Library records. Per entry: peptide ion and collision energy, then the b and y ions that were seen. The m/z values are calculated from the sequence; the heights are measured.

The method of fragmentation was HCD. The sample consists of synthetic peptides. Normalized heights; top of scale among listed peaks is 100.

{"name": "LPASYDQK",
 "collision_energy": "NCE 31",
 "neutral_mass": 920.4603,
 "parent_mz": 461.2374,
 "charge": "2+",
 "mzs": [147.11, 211.14, 275.17, 282.18, 369.21, 390.20, 404.70, 553.26, 640.29, 647.30, 711.33, 808.38],
 "intensities": [11, 9, 18, 2, 2, 3, 100, 5, 20, 6, 34, 26],
 "annotation": ["y1", "b2", "y2", "b3", "b4", "y3", "y7^2", "y4", "y5", "b6", "y6", "y7"]}

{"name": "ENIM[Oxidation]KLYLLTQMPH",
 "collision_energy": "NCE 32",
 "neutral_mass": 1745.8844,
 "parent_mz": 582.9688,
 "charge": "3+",
 "mzs": [156.08, 244.09, 253.13, 307.14, 357.18, 363.68, 373.20, 384.17, 504.21, 512.23, 613.28, 695.86, 726.36, 745.39, 839.44, 908.45, 1002.51, 1021.54],
 "intensities": [29, 10, 100, 5, 3, 1, 1, 17, 5, 9, 44, 1, 22, 11, 9, 9, 4, 5],
 "annotation": ["y1", "b2", "y2", "y5^2", "b3", "y6^2", "b6^2", "y3", "b4", "y4", "y5", "y11^2", "y6", "b6", "y7", "b7", "y8", "b8"]}

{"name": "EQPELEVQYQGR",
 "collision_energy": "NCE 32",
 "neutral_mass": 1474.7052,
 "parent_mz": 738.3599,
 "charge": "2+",
 "mzs": [175.12, 232.14, 258.11, 355.16, 360.20, 375.70, 484.20, 496.76, 523.26, 597.29, 609.81, 651.32, 726.33, 750.39, 825.40, 879.43, 992.52, 1121.56, 1218.61],
 "intensities": [4, 11, 22, 1, 9, 1, 1, 1, 26, 2, 52, 39, 1, 50, 1, 53, 55, 18, 100],
 "annotation": ["y1", "y2", "b2", "b3", "y3", "y6^2", "b4", "y8^2", "y4", "b5", "y10^2", "y5", "b6", "y6", "b7", "y7", "y8", "y9", "y10"]}

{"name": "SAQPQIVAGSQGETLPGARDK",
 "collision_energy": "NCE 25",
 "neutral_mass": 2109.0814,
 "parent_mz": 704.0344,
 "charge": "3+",
 "mzs": [147.11, 159.08, 287.14, 322.18, 429.25, 512.25, 625.33, 643.35, 658.33, 693.85, 724.40, 743.39, 799.93, 863.96, 912.48, 976.51, 1043.55, 1315.66],
 "intensities": [3, 13, 14, 5, 1, 1, 3, 15, 7, 17, 2, 16, 10, 5, 100, 2, 1, 2],
 "annotation": ["y1", "b2", "b3", "y6^2", "y8^2", "b5", "b6", "y6", "y13^2", "y14^2", "b7", "y15^2", "y16^2", "y17^2", "y18^2", "y19^2", "y10", "y13"]}

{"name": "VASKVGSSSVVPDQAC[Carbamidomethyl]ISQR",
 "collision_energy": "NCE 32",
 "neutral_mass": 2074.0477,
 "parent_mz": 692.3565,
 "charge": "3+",
 "mzs": [171.11, 175.12, 390.21, 402.22, 485.31, 503.29, 537.75, 587.29, 663.32, 680.34, 716.39, 734.36, 803.43, 845.41, 862.42, 902.49, 977.45, 1001.56, 1074.50, 1173.57],
 "intensities": [7, 7, 12, 3, 4, 6, 52, 6, 19, 4, 4, 19, 18, 7, 24, 27, 19, 12, 100, 3],
 "annotation": ["b2", "y1", "y3", "b9^2", "b5", "y4", "y9^2", "y10^2", "y5", "y12^2", "b8", "y6", "b9", "y16^2", "y7", "b10", "y8", "b11", "y9", "y10"]}

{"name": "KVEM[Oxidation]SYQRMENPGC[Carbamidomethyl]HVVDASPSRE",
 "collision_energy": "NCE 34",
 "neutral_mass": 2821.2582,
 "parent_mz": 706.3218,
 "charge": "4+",
 "mzs": [148.06, 228.17, 357.21, 391.19, 488.25, 522.91, 548.77, 575.28, 585.28, 591.28, 621.94, 628.79, 646.32, 649.80, 654.96, 657.30, 687.98, 690.31, 705.83, 706.82, 726.32, 754.34, 755.34, 761.34, 773.68, 783.86, 811.36, 822.69, 860.41, 863.87, 865.71, 898.73, 932.40, 959.48],
 "intensities": [13, 7, 4, 2, 20, 2, 10, 20, 2, 10, 19, 3, 71, 4, 5, 3, 2, 5, 11, 73, 7, 2, 2, 60, 3, 14, 3, 2, 100, 29, 5, 4, 8, 23],
 "annotation": ["y1", "b2", "b3", "y3", "y4", "b13^3", "y10^2", "y5", "b9^2", "b5", "b15^3", "y11^2", "y6", "b10^2", "b16^3", "y12^2", "b17^3", "y18^3", "y13^2", "b11^2", "b18^3", "b6", "b12^2", "y7", "y20^3", "b13^2", "b21^3", "y21^3", "y8", "b14^2", "y22^3", "y23^3", "b15^2", "y9"]}

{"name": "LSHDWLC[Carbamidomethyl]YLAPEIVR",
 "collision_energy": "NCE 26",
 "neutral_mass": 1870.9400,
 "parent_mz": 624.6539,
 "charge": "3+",
 "mzs": [175.12, 274.19, 307.19, 342.71, 376.69, 387.27, 453.21, 456.71, 480.78, 516.31, 538.24, 594.78, 613.37, 630.30, 639.29, 684.40, 752.37, 797.49, 912.40, 960.55, 1075.47, 1120.58, 1188.55, 1259.59],
 "intensities": [3, 1, 41, 6, 1, 4, 1, 3, 1, 5, 17, 5, 100, 1, 5, 48, 8, 19, 12, 9, 25, 1, 5, 6],
 "annotation": ["y1", "y2", "y5^2", "y6^2", "b6^2", "y3", "b4", "b7^2", "y8^2", "y4", "b8^2", "b9^2", "y5", "b10^2", "b5", "y6", "b6", "y7", "b7", "y8", "b8", "y9", "b9", "b10"]}

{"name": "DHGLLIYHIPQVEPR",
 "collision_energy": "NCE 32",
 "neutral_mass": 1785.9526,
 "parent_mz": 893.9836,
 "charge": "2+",
 "mzs": [175.12, 253.09, 272.17, 310.11, 401.21, 423.20, 500.28, 536.28, 649.37, 682.89, 725.39, 739.43, 767.94, 812.43, 836.47, 838.48, 949.49, 975.54, 1062.57, 1138.60, 1251.68, 1364.77, 1477.85, 1515.80, 1534.87],
 "intensities": [13, 37, 52, 45, 3, 53, 4, 61, 33, 3, 100, 3, 11, 17, 28, 31, 25, 58, 18, 90, 56, 37, 6, 3, 19],
 "annotation": ["y1", "b2", "y2", "b3", "y3", "b4", "y4", "b5", "b6", "y11^2", "y6", "y12^2", "y13^2", "b7", "y14^2", "y7", "b8", "y8", "b9", "y9", "y10", "y11", "y12", "b13", "y13"]}

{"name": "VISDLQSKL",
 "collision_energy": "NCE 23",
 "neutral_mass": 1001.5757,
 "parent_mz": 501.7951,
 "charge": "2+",
 "mzs": [132.10, 213.16, 260.20, 300.19, 347.23, 395.72, 415.22, 436.25, 452.26, 475.29, 528.30, 588.37, 656.36, 703.40, 743.39, 790.43, 871.49, 903.51],
 "intensities": [2, 28, 1, 2, 3, 1, 2, 2, 3, 2, 1, 3, 1, 5, 1, 100, 2, 8],
 "annotation": ["y1", "b2", "y2", "b3", "y3", "y7^2", "b4", "b8^2", "y8^2", "y4", "b5", "y5", "b6", "y6", "b7", "y7", "b8", "y8"]}

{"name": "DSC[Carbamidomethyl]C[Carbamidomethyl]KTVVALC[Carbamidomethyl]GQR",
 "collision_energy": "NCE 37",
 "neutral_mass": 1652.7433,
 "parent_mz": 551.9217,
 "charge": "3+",
 "mzs": [175.12, 203.07, 260.62, 303.18, 317.16, 360.20, 363.10, 520.23, 523.13, 633.31, 651.22, 752.27, 803.42, 851.34, 902.49, 950.41, 1003.54],
 "intensities": [100, 11, 5, 5, 9, 39, 6, 96, 8, 65, 9, 23, 32, 18, 5, 4, 4],
 "annotation": ["y1", "b2", "y4^2", "y2", "y5^2", "y3", "b3", "y4", "b4", "y5", "b5", "b6", "y7", "b7", "y8", "b8", "y9"]}

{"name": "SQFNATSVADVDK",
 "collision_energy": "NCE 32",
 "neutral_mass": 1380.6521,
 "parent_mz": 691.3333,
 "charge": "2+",
 "mzs": [147.11, 216.10, 262.14, 361.21, 363.17, 476.24, 547.27, 548.25, 583.79, 646.34, 649.29, 733.37, 736.33, 834.42, 905.46, 1019.50, 1021.46, 1166.57],
 "intensities": [6, 100, 14, 14, 11, 18, 28, 9, 1, 12, 1, 28, 1, 36, 24, 25, 1, 32],
 "annotation": ["y1", "b2", "y2", "y3", "b3", "y4", "y5", "b5", "y11^2", "y6", "b6", "y7", "b7", "y8", "y9", "y10", "b10", "y11"]}

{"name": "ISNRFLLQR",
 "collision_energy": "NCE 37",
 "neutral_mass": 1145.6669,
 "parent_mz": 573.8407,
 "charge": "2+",
 "mzs": [175.12, 201.12, 303.18, 416.26, 416.76, 471.27, 473.78, 517.30, 529.35, 618.34, 676.41, 731.42, 844.50, 972.56],
 "intensities": [100, 19, 11, 19, 5, 13, 8, 9, 18, 14, 45, 34, 35, 24],
 "annotation": ["y1", "b2", "y2", "y3", "y6^2", "b4", "y7^2", "y8^2", "y4", "b5", "y5", "b6", "b7", "b8"]}

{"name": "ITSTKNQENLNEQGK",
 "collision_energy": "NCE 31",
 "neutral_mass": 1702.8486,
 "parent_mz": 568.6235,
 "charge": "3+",
 "mzs": [147.11, 204.13, 215.14, 332.19, 344.68, 461.24, 508.75, 575.28, 651.33, 688.36, 701.85, 745.37, 773.42, 779.38, 795.89, 802.41, 902.46, 931.45, 1016.50, 1059.51, 1173.55, 1301.64],
 "intensities": [10, 15, 36, 10, 1, 8, 2, 25, 19, 14, 16, 100, 1, 8, 78, 19, 2, 9, 3, 6, 16, 1],
 "annotation": ["y1", "y2", "b2", "y3", "y6^2", "y4", "b9^2", "y5", "y11^2", "y6", "y12^2", "y13^2", "b7", "b14^2", "y14^2", "y7", "b8", "y8", "b9", "y9", "y10", "y11"]}

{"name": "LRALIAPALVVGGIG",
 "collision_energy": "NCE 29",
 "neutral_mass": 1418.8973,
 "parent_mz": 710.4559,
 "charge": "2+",
 "mzs": [189.12, 246.14, 270.19, 303.17, 341.23, 368.25, 402.23, 403.77, 454.31, 460.31, 501.30, 509.84, 559.38, 567.40, 587.89, 614.39, 616.40, 638.43, 672.94, 735.49, 782.48, 806.52, 853.51, 919.61, 1018.68, 1117.75, 1174.77, 1231.79],
 "intensities": [18, 7, 1, 13, 1, 5, 19, 21, 2, 73, 5, 100, 26, 17, 30, 1, 40, 29, 3, 1, 7, 27, 3, 61, 65, 26, 12, 53],
 "annotation": ["y2", "y3", "b2", "y4", "b3", "b7^2", "y5", "b8^2", "b4", "b9^2", "y6", "b10^2", "b11^2", "b5", "b12^2", "y7", "b13^2", "b6", "b14^2", "b7", "y9", "b8", "y10", "b9", "b10", "b11", "b12", "b13"]}